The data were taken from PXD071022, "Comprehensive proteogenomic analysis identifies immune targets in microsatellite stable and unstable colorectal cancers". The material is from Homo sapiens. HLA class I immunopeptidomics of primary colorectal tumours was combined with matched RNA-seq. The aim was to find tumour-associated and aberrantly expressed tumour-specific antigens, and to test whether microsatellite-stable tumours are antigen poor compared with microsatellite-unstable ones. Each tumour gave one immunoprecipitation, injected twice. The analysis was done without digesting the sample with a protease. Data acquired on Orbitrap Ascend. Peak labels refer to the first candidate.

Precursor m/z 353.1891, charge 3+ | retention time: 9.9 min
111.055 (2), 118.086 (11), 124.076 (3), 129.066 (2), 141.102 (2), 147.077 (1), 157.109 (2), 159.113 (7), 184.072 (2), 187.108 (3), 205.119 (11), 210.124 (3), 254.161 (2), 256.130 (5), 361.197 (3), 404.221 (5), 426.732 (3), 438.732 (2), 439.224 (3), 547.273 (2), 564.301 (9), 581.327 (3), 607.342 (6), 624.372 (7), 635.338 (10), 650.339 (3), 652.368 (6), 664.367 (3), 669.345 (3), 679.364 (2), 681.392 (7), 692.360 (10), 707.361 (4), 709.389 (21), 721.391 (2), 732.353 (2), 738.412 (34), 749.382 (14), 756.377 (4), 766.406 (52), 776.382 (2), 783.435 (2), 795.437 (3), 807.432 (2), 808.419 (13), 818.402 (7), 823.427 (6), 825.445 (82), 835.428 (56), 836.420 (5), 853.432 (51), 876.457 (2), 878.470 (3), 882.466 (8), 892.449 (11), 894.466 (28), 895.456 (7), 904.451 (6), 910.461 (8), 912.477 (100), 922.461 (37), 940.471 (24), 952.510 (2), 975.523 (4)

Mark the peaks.
912.477,a11
825.445,a10
835.428,b10-H2O
766.406,b9
853.432,b10
922.461,b11-H2O
738.412,a9
940.471,b11
709.389,b8
749.382,b9-NH3
205.119,y2
118.086,y1
692.360,b8-NH3
635.338,b7-NH3
564.301,b6-NH3
681.392,a8
624.372,a7
652.368,b7
836.420,b10-NH3
187.108,y2-H2O
581.327,b6
129.066,int. GA
254.161,b2

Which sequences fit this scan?
RPRGGGAGGSSV [very strong, 99%]

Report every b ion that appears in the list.
b2, b6, b7, b8, b9, b10 and b11.

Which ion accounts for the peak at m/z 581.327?
What appears at m/z 581.327 is b6, namely the first 6 residues (RPRGGG), charge 1+.

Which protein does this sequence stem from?
E3 ubiquitin-protein ligase RING1 (RING1, Q06587), residues 202 to 213.